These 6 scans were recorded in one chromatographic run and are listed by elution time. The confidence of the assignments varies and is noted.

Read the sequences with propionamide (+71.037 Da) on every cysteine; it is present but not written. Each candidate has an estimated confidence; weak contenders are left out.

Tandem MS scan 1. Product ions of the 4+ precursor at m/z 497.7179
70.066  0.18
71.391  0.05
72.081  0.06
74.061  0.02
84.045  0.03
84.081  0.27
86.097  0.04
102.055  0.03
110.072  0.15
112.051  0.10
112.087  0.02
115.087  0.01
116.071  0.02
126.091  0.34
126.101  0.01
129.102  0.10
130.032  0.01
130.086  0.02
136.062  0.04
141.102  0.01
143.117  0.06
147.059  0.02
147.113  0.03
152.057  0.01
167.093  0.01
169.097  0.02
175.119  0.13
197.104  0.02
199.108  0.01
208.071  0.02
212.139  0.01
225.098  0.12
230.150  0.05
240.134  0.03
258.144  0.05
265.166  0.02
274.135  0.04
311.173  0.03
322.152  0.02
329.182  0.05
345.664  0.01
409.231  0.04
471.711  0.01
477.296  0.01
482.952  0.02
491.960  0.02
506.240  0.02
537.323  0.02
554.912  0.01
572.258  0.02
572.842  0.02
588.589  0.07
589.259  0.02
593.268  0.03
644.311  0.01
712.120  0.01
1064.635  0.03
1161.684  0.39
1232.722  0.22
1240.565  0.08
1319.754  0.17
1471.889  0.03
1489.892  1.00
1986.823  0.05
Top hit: SHTGDRPYQCEHAGCGK, 0.90
Formula: C80H122N28O28S2
Protein: Zinc finger protein 143 (ZNF143, P52747)
Order taken from the database: S1-H2, G4-E11, A13-G16
Peaks accounted for: {"Imm-P": 70.066, "y1++": 74.061, "Imm-E-H2O": 84.045, "Imm-K-NH3": 84.081, "Imm-E": 102.055, "Imm-H": 110.072, "Imm-R-NH3": 112.087, "y1-H2O": 129.102, "y1-NH3": 130.086, "y1": 147.113, "a2": 197.104, "b2": 225.098, "y6++": 322.152, "y5": 506.240, "y14+++": 554.912, "y15+++": 588.589}

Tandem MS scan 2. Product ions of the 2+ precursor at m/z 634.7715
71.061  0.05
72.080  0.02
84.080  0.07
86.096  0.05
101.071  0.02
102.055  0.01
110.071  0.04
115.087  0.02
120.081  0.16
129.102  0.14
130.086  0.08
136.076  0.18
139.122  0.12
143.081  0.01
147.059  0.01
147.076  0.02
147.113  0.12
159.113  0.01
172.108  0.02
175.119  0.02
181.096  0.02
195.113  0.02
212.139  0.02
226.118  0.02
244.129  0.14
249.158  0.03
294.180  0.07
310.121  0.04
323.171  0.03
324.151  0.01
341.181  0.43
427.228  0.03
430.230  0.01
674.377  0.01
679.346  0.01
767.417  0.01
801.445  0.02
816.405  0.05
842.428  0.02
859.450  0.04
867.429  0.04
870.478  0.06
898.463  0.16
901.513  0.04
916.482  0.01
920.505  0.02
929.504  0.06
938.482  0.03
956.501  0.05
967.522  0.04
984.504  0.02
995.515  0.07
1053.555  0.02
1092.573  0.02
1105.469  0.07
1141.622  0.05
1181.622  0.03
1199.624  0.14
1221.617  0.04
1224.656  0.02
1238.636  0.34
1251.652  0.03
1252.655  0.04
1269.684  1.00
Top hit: YCDHENAAFK, 0.99
Formula: C55H77N15O18S
Order taken from the database: C2-D3, E5-A8
Peaks accounted for: {"Imm-K-NH3": 84.080, "Imm-E": 102.055, "Imm-H": 110.071, "Imm-F": 120.081, "y1-H2O": 129.102, "y1-NH3": 130.086, "Imm-Y": 136.076, "y1": 147.113, "y2": 294.180, "a2": 310.121, "y6": 679.346, "y7": 816.405, "y9": 1105.469}

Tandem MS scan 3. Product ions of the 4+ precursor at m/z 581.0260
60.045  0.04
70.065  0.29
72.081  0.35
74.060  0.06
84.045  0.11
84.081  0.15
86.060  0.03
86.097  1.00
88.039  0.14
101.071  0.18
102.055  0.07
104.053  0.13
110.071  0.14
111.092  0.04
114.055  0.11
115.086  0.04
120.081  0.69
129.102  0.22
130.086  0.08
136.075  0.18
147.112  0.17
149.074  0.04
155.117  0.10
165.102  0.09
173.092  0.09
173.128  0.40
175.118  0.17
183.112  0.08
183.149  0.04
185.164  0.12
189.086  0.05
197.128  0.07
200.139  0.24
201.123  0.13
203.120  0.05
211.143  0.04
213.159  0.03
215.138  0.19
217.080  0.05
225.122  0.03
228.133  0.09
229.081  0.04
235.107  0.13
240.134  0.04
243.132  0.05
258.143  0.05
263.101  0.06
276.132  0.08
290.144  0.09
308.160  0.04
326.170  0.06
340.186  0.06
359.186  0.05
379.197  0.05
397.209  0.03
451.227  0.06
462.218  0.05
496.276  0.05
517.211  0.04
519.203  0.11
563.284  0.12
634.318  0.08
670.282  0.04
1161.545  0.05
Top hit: FQMQVLPQCGHAVHEDAPDK, 0.60
Peaks accounted for: {"Imm-P": 70.065, "Imm-V": 72.081, "y1++": 74.060, "Imm-E-H2O": 84.045, "Imm-K-NH3": 84.081, "Imm-L/I": 86.097, "Imm-D": 88.039, "Imm-Q": 101.071, "Imm-E": 102.055, "Imm-M": 104.053, "Imm-H": 110.071, "Imm-F": 120.081, "y1-H2O": 129.102, "y1-NH3": 130.086, "y1": 147.112, "b2": 276.132, "y3": 359.186}

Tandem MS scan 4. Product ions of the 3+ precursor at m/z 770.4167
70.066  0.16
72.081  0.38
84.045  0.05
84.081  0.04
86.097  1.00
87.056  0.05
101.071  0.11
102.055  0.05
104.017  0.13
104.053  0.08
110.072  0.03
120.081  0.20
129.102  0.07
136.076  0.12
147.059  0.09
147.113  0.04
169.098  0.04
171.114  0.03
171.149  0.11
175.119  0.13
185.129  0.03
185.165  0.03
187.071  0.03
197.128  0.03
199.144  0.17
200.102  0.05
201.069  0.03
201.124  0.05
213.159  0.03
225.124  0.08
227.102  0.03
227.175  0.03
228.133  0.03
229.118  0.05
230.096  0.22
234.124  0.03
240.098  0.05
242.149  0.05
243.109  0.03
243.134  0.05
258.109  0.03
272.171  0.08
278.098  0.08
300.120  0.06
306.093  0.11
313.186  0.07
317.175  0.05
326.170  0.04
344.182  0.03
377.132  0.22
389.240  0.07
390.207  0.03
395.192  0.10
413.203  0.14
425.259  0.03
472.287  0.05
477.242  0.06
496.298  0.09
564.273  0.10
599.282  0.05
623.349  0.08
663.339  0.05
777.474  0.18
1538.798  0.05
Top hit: CMALAQLLVEQNFPAIAIHR, 0.90
Formula: C103H169N29O27S2
Protein: ATP-dependent RNA helicase DDX39A (DDX39A, O00148)
Order taken from the database: C1-M2, L4-F13, P14-I16, I18-H19
Peaks accounted for: {"Imm-P": 70.066, "Imm-V": 72.081, "Imm-E-H2O": 84.045, "Imm-L/I": 86.097, "Imm-N": 87.056, "Imm-Q": 101.071, "Imm-E": 102.055, "Imm-M": 104.053, "Imm-H": 110.072, "Imm-F": 120.081, "a1": 147.059, "internal PA": 169.098, "y1": 175.119, "internal AL": 185.129, "internal LV-CO": 185.165, "internal AQ": 200.102, "internal VE-CO": 201.124, "internal LV": 213.159, "internal LL": 227.175, "internal VE": 229.118, "internal EQ-H2O": 240.098, "internal QL": 242.149, "internal QN": 243.109, "internal EQ": 258.109, "a2": 278.098, "b2": 306.093, "internal LAQ": 313.186, "b3": 377.132, "y7++": 389.240, "y3": 425.259, "y4": 496.298, "y7": 777.474}

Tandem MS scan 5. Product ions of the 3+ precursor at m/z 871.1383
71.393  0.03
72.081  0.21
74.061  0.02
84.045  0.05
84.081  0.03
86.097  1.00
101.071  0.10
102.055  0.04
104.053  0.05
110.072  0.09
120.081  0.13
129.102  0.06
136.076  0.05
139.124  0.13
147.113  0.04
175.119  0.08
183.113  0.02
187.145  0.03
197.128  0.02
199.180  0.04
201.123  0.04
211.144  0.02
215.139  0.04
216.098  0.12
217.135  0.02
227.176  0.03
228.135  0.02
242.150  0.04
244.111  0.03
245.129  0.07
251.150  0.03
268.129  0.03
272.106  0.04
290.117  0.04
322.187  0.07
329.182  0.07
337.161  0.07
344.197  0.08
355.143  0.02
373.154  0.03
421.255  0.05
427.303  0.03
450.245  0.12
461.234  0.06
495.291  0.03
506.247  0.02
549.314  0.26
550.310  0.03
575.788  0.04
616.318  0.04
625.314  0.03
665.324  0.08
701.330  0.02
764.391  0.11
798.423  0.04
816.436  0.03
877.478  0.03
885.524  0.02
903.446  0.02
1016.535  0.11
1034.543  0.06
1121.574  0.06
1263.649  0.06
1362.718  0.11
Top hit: AQHIVPCTISQLLSATLVDEVFR, 0.99
Formula: C116H191N31O35S
Protein: Replication protein A 32 kDa subunit (RPA2, P15927)
Order taken from the database: A1-H3, P6-T8, L13-T16, D19-E20
Peaks accounted for: {"Imm-V": 72.081, "Imm-T": 74.061, "Imm-E-H2O": 84.045, "Imm-L/I": 86.097, "Imm-Q": 101.071, "Imm-E": 102.055, "Imm-H": 110.072, "Imm-F": 120.081, "y1": 175.119, "internal IS-H2O": 183.113, "internal TI-CO": 187.145, "internal VP": 197.128, "internal LL-CO": 199.180, "internal IS": 201.123, "internal TI": 215.139, "internal SQ": 216.098, "internal LL": 227.176, "internal QL": 242.150, "internal PC-CO": 244.111, "internal HI": 251.150, "internal PC": 272.106, "y2": 322.187, "internal ISQ": 329.182, "b3": 337.161, "internal PCT-H2O": 355.143, "internal PCT": 373.154, "y3": 421.255, "b4": 450.245, "b8++": 461.234, "b5": 549.314, "b11-H2O++": 616.318, "b11++": 625.314, "y5": 665.324, "internal PCTISQ": 701.330, "y6": 764.391, "y7": 877.478, "b8-H2O": 903.446, "b9-H2O": 1016.535, "b9": 1034.543, "b10": 1121.574, "b12": 1362.718}

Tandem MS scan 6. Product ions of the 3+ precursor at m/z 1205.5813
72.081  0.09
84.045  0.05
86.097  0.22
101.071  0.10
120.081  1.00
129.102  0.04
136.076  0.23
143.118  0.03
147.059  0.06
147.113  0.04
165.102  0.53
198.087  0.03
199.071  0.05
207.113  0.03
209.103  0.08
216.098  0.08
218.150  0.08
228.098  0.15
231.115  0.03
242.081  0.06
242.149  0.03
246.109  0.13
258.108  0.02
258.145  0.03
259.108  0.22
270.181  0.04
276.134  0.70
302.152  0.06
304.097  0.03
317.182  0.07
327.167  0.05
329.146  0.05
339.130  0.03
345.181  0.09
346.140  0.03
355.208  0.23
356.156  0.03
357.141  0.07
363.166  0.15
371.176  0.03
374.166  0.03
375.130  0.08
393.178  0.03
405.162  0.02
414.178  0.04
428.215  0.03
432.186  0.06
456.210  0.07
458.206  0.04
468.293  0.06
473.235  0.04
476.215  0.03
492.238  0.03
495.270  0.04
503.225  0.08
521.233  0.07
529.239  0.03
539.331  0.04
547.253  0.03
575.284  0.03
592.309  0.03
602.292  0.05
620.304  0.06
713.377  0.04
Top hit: FQSSAVMALQEACEAYLVGLFEDTNLCAIHAK, 0.90
Formula: C159H248N40O50S3
Protein: Histone H3.1 (H3C1, P68431)
Order taken from the database: F1-Q2, S4-A5, M7-L26
Peaks accounted for: {"Imm-V": 72.081, "Imm-E-H2O": 84.045, "Imm-L/I": 86.097, "Imm-Q": 101.071, "Imm-F": 120.081, "y1-H2O": 129.102, "Imm-Y": 136.076, "y1": 147.113, "internal QS-H2O": 198.087, "internal HA": 209.103, "internal QS": 216.098, "y2": 218.150, "internal SSA-H2O": 228.098, "internal VM": 231.115, "internal LQ": 242.149, "internal SSA": 246.109, "internal QE": 258.108, "internal SAV": 258.145, "b2-NH3": 259.108, "internal LVG": 270.181, "b2": 276.134, "internal AVM": 302.152, "internal CE": 304.097, "internal QEA": 329.146, "b3-NH3": 346.140, "y3": 355.208, "b3": 363.166, "internal QSSA": 374.166, "internal EAC": 375.130, "b4-H2O": 432.186, "y4": 468.293, "b5-H2O": 503.225, "b5": 521.233, "y5": 539.331, "a6": 592.309, "b6-H2O": 602.292, "b6": 620.304, "y6": 713.377}

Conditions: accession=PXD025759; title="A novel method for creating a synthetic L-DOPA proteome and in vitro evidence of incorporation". Source species: Homo sapiens. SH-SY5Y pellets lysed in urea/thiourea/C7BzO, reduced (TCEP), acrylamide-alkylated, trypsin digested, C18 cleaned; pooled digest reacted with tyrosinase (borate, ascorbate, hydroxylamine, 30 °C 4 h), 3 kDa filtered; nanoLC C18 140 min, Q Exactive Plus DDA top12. Recorded for this sample: strain: SH-SY5Y; material: cell lysate tryptic digest (pooled, untreated cells); treatment: none (unconverted control digest); dose: none. The protease used was trypsin.